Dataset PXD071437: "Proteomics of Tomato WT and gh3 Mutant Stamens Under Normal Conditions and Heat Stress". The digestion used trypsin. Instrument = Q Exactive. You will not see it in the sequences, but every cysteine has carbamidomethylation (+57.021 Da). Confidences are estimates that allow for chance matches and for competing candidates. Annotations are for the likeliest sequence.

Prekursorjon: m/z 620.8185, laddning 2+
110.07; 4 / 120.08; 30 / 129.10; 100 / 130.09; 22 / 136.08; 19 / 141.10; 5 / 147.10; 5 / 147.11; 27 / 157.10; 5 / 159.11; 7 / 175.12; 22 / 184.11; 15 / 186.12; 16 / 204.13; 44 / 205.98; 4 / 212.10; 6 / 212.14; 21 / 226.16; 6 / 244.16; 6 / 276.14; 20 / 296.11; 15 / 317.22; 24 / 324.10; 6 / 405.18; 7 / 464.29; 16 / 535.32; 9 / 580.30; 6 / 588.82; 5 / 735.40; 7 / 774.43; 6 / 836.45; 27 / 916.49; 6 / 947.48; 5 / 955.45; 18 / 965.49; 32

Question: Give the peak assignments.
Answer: 120.08 -> imm(F), 129.10 -> y1-H2O+, 130.09 -> y1-NH3+, 147.11 -> y1+, 186.12 -> y2-H2O+, 204.13 -> y2+, 212.14 -> b2-CH4SO+, 276.14 -> b2+, 317.22 -> y3+, 405.18 -> b3+, 464.29 -> y4+, 535.32 -> y5+, 735.40 -> y7+, 836.45 -> y8+, 947.48 -> y9-H2O+, 965.49 -> y9+

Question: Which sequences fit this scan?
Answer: M(ox)KETAEAFLGK
P(correct): 99%